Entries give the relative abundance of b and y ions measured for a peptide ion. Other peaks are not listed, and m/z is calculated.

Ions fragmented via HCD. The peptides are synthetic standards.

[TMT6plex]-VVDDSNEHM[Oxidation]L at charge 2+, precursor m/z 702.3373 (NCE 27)
279.137 14 y2
329.239 5 b1
416.196 19 y3
428.307 2 b2
543.334 11 b3
545.239 2 y4
563.272 83 b8²⁺
636.790 100 b9²⁺
658.361 16 b4
745.393 2 b5
746.314 9 y6
859.436 5 b6
861.341 5 y7
976.368 2 y8
988.478 32 b7
1075.436 2 y9
1125.537 10 b8

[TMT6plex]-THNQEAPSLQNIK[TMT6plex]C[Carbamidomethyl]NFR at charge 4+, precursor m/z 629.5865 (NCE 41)
175.119 34 y1
234.642 35 b2²⁺
291.664 92 b3²⁺
322.187 8 y2
331.218 72 b1
355.693 39 b4²⁺
420.214 9 b5²⁺
436.230 6 y3
455.733 2 b6²⁺
468.277 100 b2
477.263 3 y5²⁺
533.805 3 y6²⁺
582.320 48 b3
590.827 5 y7²⁺
596.261 8 y4
654.856 6 y8²⁺
710.378 10 b4
711.398 7 y9²⁺
754.914 7 y10²⁺
803.440 8 y11²⁺
839.421 8 b5
953.519 6 y5
1007.511 3 b7
1024.531 2 y15²⁺
1066.603 3 y6
1180.646 7 y7
1308.704 5 y8
1421.788 3 y9
1449.728 9 b11
1508.821 3 y10

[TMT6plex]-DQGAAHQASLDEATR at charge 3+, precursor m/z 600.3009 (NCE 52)
175.119 33 y1
276.167 5 y2
345.197 33 b1
347.204 16 y3
405.209 3 b6²⁺
469.238 4 b7²⁺
473.256 26 b2
476.246 32 y4
504.757 1 b8²⁺
530.277 81 b3
591.273 7 y5
601.314 100 b4
672.351 55 b5
704.357 2 y6
791.389 8 y7
809.410 3 b6
862.427 7 y8
990.485 2 y9

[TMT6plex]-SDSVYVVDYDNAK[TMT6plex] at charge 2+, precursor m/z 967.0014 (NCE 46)
317.202 20 b1
376.276 27 y1
432.229 100 b2
447.313 13 y2
519.261 85 b3
561.356 16 y3
618.330 49 b4
676.383 4 y4
781.393 34 b5
839.446 4 y5
880.461 7 b6
979.530 2 b7
1094.557 3 b8

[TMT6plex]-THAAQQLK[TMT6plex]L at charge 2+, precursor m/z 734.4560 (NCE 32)
331.218 43 b1
468.277 45 b2
489.360 34 y2
539.314 46 b3
569.351 35 y8²⁺
602.444 26 y3
610.351 29 b4
668.909 100 b8²⁺
730.502 28 y4
738.410 27 b5
858.561 29 y5
866.468 24 b6
929.598 52 y6
979.552 16 b7
1000.635 42 y7
1137.694 32 y8

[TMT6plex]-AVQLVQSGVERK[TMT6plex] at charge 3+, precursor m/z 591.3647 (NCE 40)
266.692 15 y2²⁺
301.207 48 b1
376.276 55 y1
400.276 43 b2
409.258 7 y5²⁺
528.334 100 b3
532.377 7 y2
566.338 5 y8²⁺
622.880 13 y9²⁺
641.418 71 b4
686.909 18 y10²⁺
736.443 18 y11²⁺
740.487 28 b5
817.509 8 y5
904.541 13 y6
1032.600 22 y7
1131.668 17 y8
1240.710 6 b10
1244.752 13 y9
1372.811 5 y10

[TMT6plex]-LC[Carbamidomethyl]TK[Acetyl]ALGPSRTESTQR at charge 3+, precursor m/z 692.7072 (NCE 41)
175.119 100 y1
303.178 11 y2
343.254 34 b1
387.723 8 b4²⁺
404.225 5 y3
423.241 5 b5²⁺
491.257 35 y4
531.270 3 y9²⁺
559.781 10 y10²⁺
604.333 22 b3
616.323 9 y11²⁺
651.842 6 y12²⁺
678.387 12 b10²⁺
721.348 27 y6
736.894 5 y13²⁺
774.438 49 b4
787.418 7 y14²⁺
793.432 9 b12²⁺
836.948 2 b13²⁺
845.475 55 b5
867.434 16 y15²⁺
887.472 6 b14²⁺
951.501 10 b15²⁺
958.559 10 b6
1015.581 11 b7

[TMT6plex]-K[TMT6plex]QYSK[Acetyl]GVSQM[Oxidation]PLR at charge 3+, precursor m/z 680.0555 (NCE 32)
175.119 52 y1
294.218 21 b1²⁺
358.247 38 b2²⁺
385.256 31 y3
439.779 69 b3²⁺
483.295 44 b4²⁺
532.291 4 y4
568.347 79 b5²⁺
587.428 11 b1
596.858 80 b6²⁺
646.392 100 b7²⁺
689.908 44 b8²⁺
715.487 5 b2
747.382 17 y6
753.938 71 b9²⁺
827.455 35 b10²⁺
846.450 7 y7
903.472 17 y8
932.524 12 b12²⁺
965.582 4 b4
1073.577 6 y9
1135.688 5 b5
1160.609 9 y10
1323.673 5 y11

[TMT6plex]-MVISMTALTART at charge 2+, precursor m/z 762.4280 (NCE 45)
120.066 2 y1
276.167 13 y2
347.204 11 y3
361.211 100 b1
460.279 74 b2
573.363 42 b3
632.373 7 y6
660.395 41 b4
791.436 18 b5
864.461 8 y8
892.483 19 b6
951.493 8 y9
963.520 16 b7
1064.577 6 y10